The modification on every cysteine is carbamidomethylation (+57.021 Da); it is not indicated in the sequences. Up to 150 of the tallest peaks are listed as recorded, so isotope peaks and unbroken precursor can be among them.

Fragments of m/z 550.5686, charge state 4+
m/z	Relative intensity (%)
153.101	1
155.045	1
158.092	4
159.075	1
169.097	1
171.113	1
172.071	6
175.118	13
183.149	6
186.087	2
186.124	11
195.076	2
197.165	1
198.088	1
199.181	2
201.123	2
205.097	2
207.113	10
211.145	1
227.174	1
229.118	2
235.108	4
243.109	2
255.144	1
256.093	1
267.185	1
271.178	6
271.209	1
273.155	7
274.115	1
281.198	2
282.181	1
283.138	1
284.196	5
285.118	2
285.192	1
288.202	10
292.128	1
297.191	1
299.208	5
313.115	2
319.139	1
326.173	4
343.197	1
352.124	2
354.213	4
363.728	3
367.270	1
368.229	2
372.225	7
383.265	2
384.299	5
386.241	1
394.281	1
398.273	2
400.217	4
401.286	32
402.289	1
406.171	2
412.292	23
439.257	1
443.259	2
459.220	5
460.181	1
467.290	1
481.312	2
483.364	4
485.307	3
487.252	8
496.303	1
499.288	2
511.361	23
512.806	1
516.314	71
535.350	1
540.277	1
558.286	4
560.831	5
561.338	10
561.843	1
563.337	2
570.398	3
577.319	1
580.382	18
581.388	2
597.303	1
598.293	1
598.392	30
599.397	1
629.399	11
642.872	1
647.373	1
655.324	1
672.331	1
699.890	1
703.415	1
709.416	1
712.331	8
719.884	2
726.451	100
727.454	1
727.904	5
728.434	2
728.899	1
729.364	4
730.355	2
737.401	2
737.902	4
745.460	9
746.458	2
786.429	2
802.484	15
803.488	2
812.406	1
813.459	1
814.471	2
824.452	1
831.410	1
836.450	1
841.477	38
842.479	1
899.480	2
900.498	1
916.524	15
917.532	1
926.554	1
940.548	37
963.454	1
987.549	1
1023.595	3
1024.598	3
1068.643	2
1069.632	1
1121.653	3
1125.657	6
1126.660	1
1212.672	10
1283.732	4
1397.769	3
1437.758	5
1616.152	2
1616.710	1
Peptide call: KGLIVSFGNASGKVDPLDILR (0.99)
Precursor mass error: +1.4 ppm
Share of listed intensity explained: 82%
Bonds covered: 18 of 20
Source protein: Probable quinone oxidoreductase (SMACR_01165, A0A8S8ZBI7)
Protein's organism: Sordaria macrospora
Measured neutral mass: 2198.245 Da
Order not fixed by the main ion series: K1-G2, A10-S11
Peak identities: 726.451 y6; 516.314 y4; 841.477 y7; 940.548 y8; 401.286 y3; 598.392 b6; 412.292 b4; 511.361 b5; 580.382 b6-H2O; 802.484 b8; 916.524 b9; 175.118 y1; 629.399 y5; 186.124 b2; 207.113 int. SF-CO; 288.202 y2; 745.460 b7; 372.225 int. SGKV; 273.155 int. SGK; 172.071 int. GN; 183.149 int. PL-CO; 1125.657 y10; 271.178 y2-NH3; 727.904 y14(2+); 299.208 b3; 384.299 a4; 284.196 int. GLI; 1437.758 y14-NH3; 483.364 a5; 400.217 int. GKVD; 158.092 y1-NH3; 326.173 int. DPL; 1283.732 y12; 235.108 int. SF; 570.398 a6; 1397.769 y13; 363.728 y6(2+); 728.434 b7-NH3; 186.087 int. NA; 229.118 int. LD; 563.337 y10(2+); 281.198 b3-H2O; 383.265 int. GLIV; 746.458 b7 isotope; 737.401 b15(2+); 1068.643 y9; 803.488 b8 isotope; 406.171 int. SFGN; 243.109 int. GNA; 205.097 int. FG; 201.123 int. LD-CO; 199.181 int. LI-CO; 499.288 y4-NH3; 581.388 b6-H2O isotope; 917.532 b9 isotope; 171.113 int. GL; 319.139 int. FGN; 211.145 int. PL; 343.197 int. KVD; 292.128 int. SFG; 394.281 b4-H2O; 169.097 b2-NH3; 282.181 b3-NH3; 227.174 int. LI; 599.397 b6 isotope; 824.452 y7-NH3; 709.416 y6-NH3; 271.209 a3; 439.257 int. PLDI; 727.454 y6 isotope; 255.144 int. SGK-H2O; 159.075 int. AS; 285.192 int. GKV; 842.479 y7 isotope; 728.899 b15-NH3(2+); 1126.660 y10 isotope; 402.289 y3 isotope

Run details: The biological source of the sample is Sordaria macrospora. Sample details: strain: R19027 (wild type); genotype: wild type; genome: PRJNA391581; material: mycelium; time: 7 days; medium: BMM liquid medium; method: trypsin digestion, pH 8. Proteolysis was carried out with trypsin.